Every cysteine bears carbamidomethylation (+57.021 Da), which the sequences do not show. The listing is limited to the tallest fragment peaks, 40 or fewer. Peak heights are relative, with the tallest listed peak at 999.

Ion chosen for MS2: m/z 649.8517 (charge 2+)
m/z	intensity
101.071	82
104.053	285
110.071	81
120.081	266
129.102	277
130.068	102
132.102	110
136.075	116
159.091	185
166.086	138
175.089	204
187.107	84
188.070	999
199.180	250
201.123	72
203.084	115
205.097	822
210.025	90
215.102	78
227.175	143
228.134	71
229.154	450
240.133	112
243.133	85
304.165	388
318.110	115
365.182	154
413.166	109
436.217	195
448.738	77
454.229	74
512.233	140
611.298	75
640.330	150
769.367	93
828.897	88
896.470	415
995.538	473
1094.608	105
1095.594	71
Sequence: LLEKPDEAVVW [probable, 90%]
Chemical formula: C61H95N13O18 | Error: -2.3 ppm | Backbone bonds with an ion: 4 of 10 | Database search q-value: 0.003 | Species: Homo sapiens
Marked peaks:
- 159.09: immonium W
- 199.18: a2
- 205.10: y1
- 227.18: b2
- 304.17: y2
- 413.17: int(PDEA)
- 448.74: b8^2
- 512.23: int(PDEAV)
- 611.30: int(PDEAVV)
- 896.47: b8
- 995.54: b9
- 1094.61: b10

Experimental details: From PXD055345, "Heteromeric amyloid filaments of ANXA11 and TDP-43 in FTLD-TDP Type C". Origin (species): Homo sapiens. Conditions of this sample: material: prefrontal cortex, sarkosyl-insoluble filament extract; clinical group: FTLD-TDP type C; extract: sarkosyl-insoluble, chymotrypsin digest; fraction: 2. The digestion used chymotrypsin. Spectra from Q Exactive Plus, fragmentation method HCD.